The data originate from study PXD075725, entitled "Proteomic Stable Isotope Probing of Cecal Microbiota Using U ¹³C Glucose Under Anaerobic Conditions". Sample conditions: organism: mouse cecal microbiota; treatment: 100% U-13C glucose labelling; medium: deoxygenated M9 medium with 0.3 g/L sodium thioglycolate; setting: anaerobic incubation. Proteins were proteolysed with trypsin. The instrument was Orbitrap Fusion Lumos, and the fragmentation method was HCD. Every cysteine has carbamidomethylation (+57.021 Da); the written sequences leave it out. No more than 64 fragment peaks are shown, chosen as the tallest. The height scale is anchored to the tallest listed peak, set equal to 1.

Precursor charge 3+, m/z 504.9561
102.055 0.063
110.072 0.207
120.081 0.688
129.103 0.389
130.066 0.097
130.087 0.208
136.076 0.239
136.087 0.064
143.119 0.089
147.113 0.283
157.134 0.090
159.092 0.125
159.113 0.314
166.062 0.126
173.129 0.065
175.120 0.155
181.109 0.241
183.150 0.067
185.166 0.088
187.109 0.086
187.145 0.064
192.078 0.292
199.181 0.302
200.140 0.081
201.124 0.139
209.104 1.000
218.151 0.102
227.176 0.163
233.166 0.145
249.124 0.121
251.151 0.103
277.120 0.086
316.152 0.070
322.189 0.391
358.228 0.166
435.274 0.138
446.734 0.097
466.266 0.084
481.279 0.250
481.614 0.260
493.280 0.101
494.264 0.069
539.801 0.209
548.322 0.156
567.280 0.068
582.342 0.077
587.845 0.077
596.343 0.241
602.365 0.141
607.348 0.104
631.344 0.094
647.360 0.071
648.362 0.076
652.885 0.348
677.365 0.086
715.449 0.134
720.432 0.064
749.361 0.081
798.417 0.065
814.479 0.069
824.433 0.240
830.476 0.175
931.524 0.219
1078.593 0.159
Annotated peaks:
  147.113 y1 +K
  218.151 y2 +A
  602.365 y5 +DRL
  715.449 y6 +L
  358.228 y6++
  830.476 y7 +D
  931.524 y8 +T
  466.266 y8++
  1078.593 y9 +F
  539.801 y9++
  596.343 y10++ +L
  652.885 y11++ +L
  481.279 y12+++ +H
  209.104 b2 +AH
  322.189 b3 +L
  435.274 b4 +L
  582.342 b5 +F
  798.417 b7 +TD
  648.362 b11++
  129.103 y1-H2O
  130.087 y1-NH3
  200.140 y2-H2O
  201.124 y2-NH3
  181.109 a2
  199.181 internal LL-CO
  227.176 internal LL
  249.124 internal FT
  251.151 internal HL
  110.072 immonium H
  120.081 immonium F
  481.614 y12+++ iso1
Shortlist:
  AHLLFTDLDRLAK - 99%
Theoretical neutral mass: 1511.8460 Da; Precursor mass error: +0.3 ppm; Explained intensity: 66%; Neutral mass: 1511.846 Da; Residues the ladder does not order: D9-L11